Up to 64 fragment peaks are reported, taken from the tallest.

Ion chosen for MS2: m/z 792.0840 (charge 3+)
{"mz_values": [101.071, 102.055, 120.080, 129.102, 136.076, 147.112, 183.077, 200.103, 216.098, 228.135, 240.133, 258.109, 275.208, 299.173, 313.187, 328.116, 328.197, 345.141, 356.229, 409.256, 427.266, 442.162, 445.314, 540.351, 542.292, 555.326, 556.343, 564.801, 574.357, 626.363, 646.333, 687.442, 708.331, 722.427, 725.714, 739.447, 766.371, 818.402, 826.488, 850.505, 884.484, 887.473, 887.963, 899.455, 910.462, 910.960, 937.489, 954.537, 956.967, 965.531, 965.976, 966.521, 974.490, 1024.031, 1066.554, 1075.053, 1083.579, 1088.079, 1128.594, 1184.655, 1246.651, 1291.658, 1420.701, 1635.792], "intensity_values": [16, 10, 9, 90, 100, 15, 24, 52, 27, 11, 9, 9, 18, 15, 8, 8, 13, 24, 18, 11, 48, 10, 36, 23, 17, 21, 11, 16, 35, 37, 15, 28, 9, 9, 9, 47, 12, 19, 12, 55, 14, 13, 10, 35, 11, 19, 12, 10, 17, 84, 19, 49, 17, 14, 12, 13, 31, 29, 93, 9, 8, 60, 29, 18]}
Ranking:
- AQKVQAISQEYYDYLEGLKK 99%
Mods: none; Precursor error: +3.6 ppm; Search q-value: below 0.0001; Observed mass: 2373.230 Da
Annotated peaks: 147.112 = y1; 275.208 = y2; 445.314 = y4; 574.357 = y5; 687.442 = y6; 850.505 = y7; 965.531 = y8; 1128.594 = y9; 564.801 = y9^2; 1291.658 = y10; 646.333 = y10^2; 1420.701 = y11; 1635.792 = y13; 818.402 = y13^2; 910.462 = y15^2; 974.490 = y16^2; 1024.031 = y17^2; 1088.079 = y18^2; 725.714 = y18^3; 200.103 = b2; 328.197 = b3; 427.266 = b4; 555.326 = b5; 626.363 = b6; 739.447 = b7; 954.537 = b9; 1083.579 = b10; 542.292 = b10^2; 1246.651 = b11; 129.102 = y1-H2O; 556.343 = y5-H2O; 766.371 = y12-NH3^2; 965.976 = y16-NH3^2; 183.077 = b2-NH3; 409.256 = b4-H2O; 722.427 = b7-NH3; 1066.554 = b10-NH3; 216.098 = int SQ; 228.135 = int VQ; 258.109 = int QE; 299.173 = int VQA; 313.187 = int QAI; 345.141 = int SQE; 356.229 = int QKV; 442.162 = int YYD; 101.071 = Q immonium; 102.055 = E immonium; 136.076 = Y immonium; 910.960 = y15^2 isotope

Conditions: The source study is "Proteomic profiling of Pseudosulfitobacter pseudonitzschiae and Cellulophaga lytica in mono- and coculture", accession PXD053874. Species in the dataset: Cellulophaga lytica and Pseudosulfitobacter pseudonitzschiae. Sample conditions: material: cells from agar colonies; medium: RMAR agar (1.2% agar). The peptides result from digestion with trypsin. Fragment spectra were generated by HCD and measured on Orbitrap Exploris 480.